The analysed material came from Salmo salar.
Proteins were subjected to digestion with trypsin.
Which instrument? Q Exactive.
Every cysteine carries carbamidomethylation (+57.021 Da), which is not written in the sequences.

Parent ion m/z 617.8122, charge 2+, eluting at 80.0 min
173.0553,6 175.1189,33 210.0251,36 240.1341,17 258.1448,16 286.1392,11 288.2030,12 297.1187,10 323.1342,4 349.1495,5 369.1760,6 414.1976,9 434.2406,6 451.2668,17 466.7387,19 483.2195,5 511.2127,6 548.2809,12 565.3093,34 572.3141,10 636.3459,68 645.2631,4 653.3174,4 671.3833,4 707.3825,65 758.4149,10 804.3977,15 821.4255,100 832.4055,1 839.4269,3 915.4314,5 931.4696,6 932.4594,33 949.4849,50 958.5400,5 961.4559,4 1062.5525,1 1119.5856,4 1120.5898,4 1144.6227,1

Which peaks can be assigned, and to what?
{"175.1189": "y1 +R", "288.2030": "y2 +L", "451.2668": "y3 +Y", "565.3093": "y4 +N", "636.3459": "y5 +A", "707.3825": "y6 +A", "821.4255": "y7 +N", "949.4849": "y8 +Q", "1119.5856": "y10 +GI", "173.0553": "b2 +N[Deamidated]G", "286.1392": "b3 +I", "414.1976": "b4 +Q", "434.2406": "y3-NH3", "548.2809": "y4-NH3", "804.3977": "y7-NH3", "932.4594": "y8-NH3", "511.2127": "b5-NH3", "258.1448": "a3", "349.1495": "ANY internal", "1120.5898": "y10 M+1"}

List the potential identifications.
N[Deamidated]GIQNAANYLR
How sure: secure, 98%

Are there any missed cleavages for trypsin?
No missed sites.

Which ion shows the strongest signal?
The identity of the m/z 821.4255 peak is y7: the last 7 residues (NAANYLR), charge 1+.

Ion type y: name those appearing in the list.
y1, y2, y3, y4, y5, y6, y7, y8 and y10.